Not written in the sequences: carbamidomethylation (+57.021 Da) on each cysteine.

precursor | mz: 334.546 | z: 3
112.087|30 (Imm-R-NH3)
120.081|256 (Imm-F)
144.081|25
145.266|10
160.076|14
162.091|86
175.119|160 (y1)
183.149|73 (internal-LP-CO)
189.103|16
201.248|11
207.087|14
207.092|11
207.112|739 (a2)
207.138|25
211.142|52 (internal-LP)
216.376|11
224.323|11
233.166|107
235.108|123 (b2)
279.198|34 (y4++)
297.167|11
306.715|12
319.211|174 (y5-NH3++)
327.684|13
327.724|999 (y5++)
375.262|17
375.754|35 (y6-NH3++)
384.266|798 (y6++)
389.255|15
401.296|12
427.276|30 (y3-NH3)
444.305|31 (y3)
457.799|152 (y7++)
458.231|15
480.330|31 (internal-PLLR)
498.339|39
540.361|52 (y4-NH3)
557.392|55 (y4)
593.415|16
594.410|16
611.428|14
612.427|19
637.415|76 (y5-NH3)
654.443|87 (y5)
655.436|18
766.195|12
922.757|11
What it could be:
#1 SFLPLLRR | 70%
#2 SFLPLIRR | 30%
The I/L forms fit the peaks equally well.

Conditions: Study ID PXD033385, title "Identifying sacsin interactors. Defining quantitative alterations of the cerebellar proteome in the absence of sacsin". The study's record names Homo sapiens and Mus musculus. Recorded for this sample: strain: C57BL/6; material: cerebellum; genotype: wild type; extract: whole tissue lysate (8 M urea); method: Orbitrap Exploris 480. Peptides were produced with trypsin as the protease. The experiment used HCD for fragmentation.